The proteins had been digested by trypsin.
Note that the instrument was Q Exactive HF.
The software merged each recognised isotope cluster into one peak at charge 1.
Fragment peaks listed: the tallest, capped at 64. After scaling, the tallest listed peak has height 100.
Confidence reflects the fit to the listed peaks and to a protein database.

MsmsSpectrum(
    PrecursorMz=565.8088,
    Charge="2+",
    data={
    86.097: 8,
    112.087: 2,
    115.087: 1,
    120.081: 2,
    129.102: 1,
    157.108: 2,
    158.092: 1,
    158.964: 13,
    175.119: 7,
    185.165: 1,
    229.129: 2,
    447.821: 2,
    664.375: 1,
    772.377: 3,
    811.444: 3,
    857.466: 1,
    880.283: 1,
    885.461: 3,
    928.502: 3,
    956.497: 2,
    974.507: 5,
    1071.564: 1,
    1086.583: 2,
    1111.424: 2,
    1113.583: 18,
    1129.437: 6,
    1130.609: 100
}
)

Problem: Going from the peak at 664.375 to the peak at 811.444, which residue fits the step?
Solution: Gap 147.069: phenylalanine (F), residue mass 147.068.

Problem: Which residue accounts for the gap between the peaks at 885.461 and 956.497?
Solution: The separation is 71.036, consistent with alanine (A) at residue mass 71.037.

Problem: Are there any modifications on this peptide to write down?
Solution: Nope.

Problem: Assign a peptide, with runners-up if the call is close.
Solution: RYFFTGLAR - confident, 99%

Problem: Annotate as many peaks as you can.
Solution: Imm-L/I = 86.097 | Imm-R-NH3 = 112.087 | Imm-F = 120.081 | y1-H2O+ = 157.108 | y1-NH3+ = 158.092 | y1+ = 175.119 | y2-NH3+ = 229.129 | y6+ = 664.375 | b6+ = 772.377 | y7+ = 811.444 | a7+ = 857.466 | b7+ = 885.461 | a8+ = 928.502 | b8+ = 956.497 | y8+ = 974.507 | precursor+ = 1130.609

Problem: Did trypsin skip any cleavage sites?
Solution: Missed after R1; count 1.